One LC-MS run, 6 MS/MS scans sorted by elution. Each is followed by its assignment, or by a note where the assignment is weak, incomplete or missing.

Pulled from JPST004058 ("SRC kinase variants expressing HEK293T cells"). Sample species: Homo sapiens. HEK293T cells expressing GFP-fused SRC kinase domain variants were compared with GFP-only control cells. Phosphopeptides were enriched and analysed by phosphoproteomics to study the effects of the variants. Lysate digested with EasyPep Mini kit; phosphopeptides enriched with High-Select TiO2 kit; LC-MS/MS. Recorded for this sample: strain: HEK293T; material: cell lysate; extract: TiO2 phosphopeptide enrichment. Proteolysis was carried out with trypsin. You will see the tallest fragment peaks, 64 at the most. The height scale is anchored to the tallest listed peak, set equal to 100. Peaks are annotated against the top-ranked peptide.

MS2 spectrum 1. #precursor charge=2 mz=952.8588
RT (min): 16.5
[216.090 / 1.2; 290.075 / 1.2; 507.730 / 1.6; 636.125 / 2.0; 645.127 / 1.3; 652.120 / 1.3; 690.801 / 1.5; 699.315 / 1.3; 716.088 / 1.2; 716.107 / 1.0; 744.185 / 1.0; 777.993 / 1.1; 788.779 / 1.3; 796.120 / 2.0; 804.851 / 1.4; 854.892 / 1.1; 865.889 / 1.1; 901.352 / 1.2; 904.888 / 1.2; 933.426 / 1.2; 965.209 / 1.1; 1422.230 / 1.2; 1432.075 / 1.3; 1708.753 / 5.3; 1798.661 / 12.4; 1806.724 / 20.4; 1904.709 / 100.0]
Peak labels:
  804.851 y13++
  699.315 y12-H3PO4++
  1904.709 p
Sequence: S[Phospho]ELSQSQHEVNEDS[Phospho]R [40%]; S[Phospho]ELSQS[Phospho]QHEVNEDSR [10%]; S[Phospho]ELS[Phospho]QSQHEVNEDSR [5%]; something unlisted [45%]
Same sequence; the site is what is uncertain.

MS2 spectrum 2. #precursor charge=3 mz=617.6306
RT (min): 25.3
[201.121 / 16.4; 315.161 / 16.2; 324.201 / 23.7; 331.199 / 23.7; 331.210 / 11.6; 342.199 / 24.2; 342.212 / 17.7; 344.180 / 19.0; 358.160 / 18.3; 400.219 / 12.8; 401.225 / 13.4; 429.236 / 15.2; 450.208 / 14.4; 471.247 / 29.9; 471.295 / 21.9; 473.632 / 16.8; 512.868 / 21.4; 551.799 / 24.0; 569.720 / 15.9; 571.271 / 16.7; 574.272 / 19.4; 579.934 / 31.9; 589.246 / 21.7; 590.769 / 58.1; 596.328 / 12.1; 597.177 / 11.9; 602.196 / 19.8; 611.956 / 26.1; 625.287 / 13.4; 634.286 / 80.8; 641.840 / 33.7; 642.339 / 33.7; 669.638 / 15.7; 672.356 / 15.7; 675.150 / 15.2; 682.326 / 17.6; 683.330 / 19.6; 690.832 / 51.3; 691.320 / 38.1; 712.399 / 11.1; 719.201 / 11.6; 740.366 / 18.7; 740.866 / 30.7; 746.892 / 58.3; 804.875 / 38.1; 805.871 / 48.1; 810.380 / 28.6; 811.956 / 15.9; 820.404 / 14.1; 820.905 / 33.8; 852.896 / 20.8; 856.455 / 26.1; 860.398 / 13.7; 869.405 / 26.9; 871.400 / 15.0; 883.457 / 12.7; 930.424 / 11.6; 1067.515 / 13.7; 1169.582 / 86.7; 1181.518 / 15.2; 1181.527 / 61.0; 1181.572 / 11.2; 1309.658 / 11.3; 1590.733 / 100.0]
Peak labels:
  331.199 y3
  810.380 y7
  590.769 y11++
  634.286 y12++
  690.832 y13++
  740.366 y14++
  869.405 y16++
  471.247 b4
  852.896 b16++
  400.219 y4-H3PO4
  712.399 y7-H3PO4
  856.455 y9-H3PO4
  1169.582 y12-H3PO4
  641.840 y13-H3PO4++
  860.398 y16-H2O++
  344.180 a3
  611.956 p-NH3+++
  429.236 EVLS internal
  642.339 y13-H3PO4++ isotope
  740.866 y14++ isotope
Sequence: IEEVLSPEGSPSKS[Phospho]PSK [90%]

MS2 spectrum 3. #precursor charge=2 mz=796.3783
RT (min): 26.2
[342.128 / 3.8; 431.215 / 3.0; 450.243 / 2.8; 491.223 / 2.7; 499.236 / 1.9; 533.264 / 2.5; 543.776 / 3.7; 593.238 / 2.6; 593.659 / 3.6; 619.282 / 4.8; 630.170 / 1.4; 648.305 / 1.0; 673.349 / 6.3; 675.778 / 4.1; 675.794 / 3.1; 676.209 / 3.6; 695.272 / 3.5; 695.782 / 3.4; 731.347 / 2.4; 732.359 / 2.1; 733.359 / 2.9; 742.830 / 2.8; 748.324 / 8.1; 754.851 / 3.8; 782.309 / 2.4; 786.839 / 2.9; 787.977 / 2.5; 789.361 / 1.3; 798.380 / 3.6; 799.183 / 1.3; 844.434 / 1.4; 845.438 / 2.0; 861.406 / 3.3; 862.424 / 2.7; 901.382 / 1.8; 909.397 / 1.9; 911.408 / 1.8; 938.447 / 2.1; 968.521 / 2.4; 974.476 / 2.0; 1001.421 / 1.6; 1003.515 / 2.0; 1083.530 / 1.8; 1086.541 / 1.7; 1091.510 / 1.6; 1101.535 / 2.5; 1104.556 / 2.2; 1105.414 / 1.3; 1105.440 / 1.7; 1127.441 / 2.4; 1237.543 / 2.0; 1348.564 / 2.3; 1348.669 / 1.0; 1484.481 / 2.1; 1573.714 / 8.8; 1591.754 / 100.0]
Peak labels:
  731.347 y5
  844.434 y6
  1101.535 y8
  491.223 b4
  619.282 b5
  748.324 b6
  861.406 b7
  1083.530 y8-H2O
  1591.754 p
Sequence: [Gln->pyro-Glu]-QHLEQEIY[Phospho]VNKK [90%]

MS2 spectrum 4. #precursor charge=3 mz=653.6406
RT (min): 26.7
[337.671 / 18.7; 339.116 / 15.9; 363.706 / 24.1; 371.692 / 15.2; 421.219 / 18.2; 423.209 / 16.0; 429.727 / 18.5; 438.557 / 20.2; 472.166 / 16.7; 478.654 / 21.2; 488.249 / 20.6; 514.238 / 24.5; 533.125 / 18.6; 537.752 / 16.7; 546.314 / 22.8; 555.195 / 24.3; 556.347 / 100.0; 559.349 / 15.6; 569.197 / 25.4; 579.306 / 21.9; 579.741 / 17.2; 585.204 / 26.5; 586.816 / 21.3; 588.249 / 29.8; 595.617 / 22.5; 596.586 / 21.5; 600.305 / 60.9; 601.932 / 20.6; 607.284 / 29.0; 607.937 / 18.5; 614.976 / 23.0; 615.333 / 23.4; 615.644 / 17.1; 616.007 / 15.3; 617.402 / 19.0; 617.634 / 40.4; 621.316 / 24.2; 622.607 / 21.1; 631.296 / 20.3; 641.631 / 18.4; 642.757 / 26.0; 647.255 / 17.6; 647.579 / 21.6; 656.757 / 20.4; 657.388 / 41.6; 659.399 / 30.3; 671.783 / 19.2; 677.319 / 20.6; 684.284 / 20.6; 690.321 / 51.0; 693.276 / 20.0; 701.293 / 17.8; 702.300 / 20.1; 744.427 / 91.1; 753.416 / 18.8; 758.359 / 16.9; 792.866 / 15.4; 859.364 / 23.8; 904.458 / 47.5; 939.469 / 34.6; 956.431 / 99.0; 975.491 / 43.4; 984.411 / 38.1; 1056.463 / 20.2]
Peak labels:
  556.347 y5
  657.388 y6
  744.427 y7
  904.458 y8
  975.491 y9
  488.249 y9++
  859.364 y15++
  607.284 b5
  984.411 b8
  702.300 b12++
  363.706 y7-H2O++
  690.321 b6-H3PO4
  642.757 b11-H2O++
  693.276 b12-H2O++
Sequence: LKT[Phospho]PST[Phospho]PVAC[Carbamidomethyl]STPAQLK [70%]; LKTPS[Phospho]T[Phospho]PVAC[Carbamidomethyl]STPAQLK [20%]; LKT[Phospho]PS[Phospho]TPVAC[Carbamidomethyl]STPAQLK [5%]
Same sequence; the site is what is uncertain.

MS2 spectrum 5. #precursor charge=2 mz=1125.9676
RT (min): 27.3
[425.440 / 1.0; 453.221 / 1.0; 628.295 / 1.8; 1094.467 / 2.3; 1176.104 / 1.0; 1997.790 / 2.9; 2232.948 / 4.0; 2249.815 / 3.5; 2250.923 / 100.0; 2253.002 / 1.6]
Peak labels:
  1997.790 y17
  628.295 b7
  2250.923 p
Sequence: GPVSGTEPEPVY[Phospho]SM[Oxidation]EAADYR [20%]; GPVSGTEPEPVYS[Phospho]M[Oxidation]EAADYR [20%]; GPVSGTEPEPVYSM[Oxidation]EAADY[Phospho]R [20%]; something unlisted [40%]
Same sequence; the site is what is uncertain.

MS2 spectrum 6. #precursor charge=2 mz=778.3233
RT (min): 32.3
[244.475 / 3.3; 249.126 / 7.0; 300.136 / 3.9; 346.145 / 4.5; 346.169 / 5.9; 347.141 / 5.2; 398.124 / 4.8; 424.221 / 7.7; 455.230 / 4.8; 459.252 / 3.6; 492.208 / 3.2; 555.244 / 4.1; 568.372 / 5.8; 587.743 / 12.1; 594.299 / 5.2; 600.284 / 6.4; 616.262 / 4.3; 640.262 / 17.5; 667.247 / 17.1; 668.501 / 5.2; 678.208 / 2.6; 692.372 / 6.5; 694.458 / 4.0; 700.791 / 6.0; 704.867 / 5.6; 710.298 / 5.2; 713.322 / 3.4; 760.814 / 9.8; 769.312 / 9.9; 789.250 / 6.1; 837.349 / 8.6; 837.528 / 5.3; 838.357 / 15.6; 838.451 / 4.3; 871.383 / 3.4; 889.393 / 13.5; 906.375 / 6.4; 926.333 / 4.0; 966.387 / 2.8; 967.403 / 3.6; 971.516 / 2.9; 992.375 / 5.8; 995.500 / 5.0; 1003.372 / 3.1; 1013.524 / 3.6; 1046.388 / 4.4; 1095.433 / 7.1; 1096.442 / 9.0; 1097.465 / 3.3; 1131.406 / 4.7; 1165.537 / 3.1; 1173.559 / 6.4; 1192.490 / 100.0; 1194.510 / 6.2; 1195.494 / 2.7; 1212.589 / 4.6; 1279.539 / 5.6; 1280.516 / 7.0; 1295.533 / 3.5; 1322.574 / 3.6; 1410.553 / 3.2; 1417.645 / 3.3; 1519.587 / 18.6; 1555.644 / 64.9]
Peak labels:
  424.221 y3
  667.247 y4
  837.349 y6
  966.387 y7
  1095.433 y8
  1192.490 y9
  1279.539 y10
  640.262 y10++
  889.393 b8
  587.743 y9-H2O++
  346.145 b3-H2O
  871.383 b8-H2O
  249.126 a2
  769.312 p-H2O++
  1096.442 y8 isotope
Sequence: EFSPEEGLY[Phospho]YNK [85%]; EFSPEEGLYY[Phospho]NK [15%]
Same sequence; the site is what is uncertain.